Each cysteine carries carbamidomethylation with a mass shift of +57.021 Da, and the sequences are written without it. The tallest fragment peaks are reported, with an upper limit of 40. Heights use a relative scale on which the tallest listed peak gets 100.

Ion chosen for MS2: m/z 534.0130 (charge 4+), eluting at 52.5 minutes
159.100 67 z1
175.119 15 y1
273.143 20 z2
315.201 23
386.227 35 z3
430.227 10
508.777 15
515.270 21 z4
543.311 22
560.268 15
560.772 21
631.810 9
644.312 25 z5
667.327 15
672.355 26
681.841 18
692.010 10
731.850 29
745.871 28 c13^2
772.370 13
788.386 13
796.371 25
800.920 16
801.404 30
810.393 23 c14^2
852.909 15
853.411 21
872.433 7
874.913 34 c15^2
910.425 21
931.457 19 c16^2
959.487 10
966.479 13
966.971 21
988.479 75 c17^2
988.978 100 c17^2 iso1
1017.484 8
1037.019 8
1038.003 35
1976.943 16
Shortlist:
1. LVEAQATYFQQGHEELNR: very likely
Formula: C93H141N27O31 | Monoisotopic mass: 2132.0287 Da | Backbone bonds with an ion: 5 of 17 | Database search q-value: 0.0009

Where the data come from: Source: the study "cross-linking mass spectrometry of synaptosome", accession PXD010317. Sample source (organism): Mus musculus. Experimental condition: run type: fraction series; strain: C57BL/6; material: hippocampus; extract: synaptosome fraction; treatment: DSSO cross-linking; fraction: SCX fraction 17. enzyme=trypsin. Spectra were acquired by ETD fragmentation; the instrument was LTQ Orbitrap Elite.